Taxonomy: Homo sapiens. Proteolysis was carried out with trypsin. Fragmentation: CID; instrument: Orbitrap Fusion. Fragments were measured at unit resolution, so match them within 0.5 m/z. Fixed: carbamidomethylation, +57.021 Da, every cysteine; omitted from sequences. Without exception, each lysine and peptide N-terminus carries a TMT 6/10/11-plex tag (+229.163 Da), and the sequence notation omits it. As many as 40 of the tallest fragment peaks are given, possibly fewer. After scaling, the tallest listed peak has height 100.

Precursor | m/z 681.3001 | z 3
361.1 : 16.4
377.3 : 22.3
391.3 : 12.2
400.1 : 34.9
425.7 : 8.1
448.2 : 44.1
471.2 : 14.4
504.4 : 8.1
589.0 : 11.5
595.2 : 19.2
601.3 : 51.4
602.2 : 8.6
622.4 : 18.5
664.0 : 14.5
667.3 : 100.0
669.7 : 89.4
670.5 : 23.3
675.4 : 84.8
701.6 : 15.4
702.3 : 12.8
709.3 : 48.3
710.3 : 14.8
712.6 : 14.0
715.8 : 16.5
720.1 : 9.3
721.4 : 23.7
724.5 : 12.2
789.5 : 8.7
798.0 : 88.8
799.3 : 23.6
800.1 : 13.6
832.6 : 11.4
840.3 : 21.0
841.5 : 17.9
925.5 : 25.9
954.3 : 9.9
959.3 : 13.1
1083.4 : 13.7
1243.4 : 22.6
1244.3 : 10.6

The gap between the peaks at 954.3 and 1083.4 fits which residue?
Observed 129.1, residue mass 129.0, matched to glutamate (E).

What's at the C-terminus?
Residue: arginine (R).

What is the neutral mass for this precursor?
The m/z less the proton mass (1.00728), all multiplied by 3, is 2040.878 Da.

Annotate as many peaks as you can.
- 361.1: y2
- 448.2: y3
- 595.2: y4
- 709.3: y5
- 840.3: y6
- 954.3: y7
- 1083.4: y8
- 1243.4: y9
- 622.4: y9++
- 721.4: y11++
- 601.3: b3
- 799.3: b5
- 400.1: b5++
- 959.3: b6
- 667.3: b9++
- 724.5: b10++
- 798.0: b11++
- 925.5: b13-H2O++
- 675.4: precursor-H2O+++
- 602.2: b3 isotope
- 710.3: y5 isotope
- 800.1: b5 isotope
- 1244.3: y9 isotope

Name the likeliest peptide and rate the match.
CPNPTCENMNFSWR - secure, 99%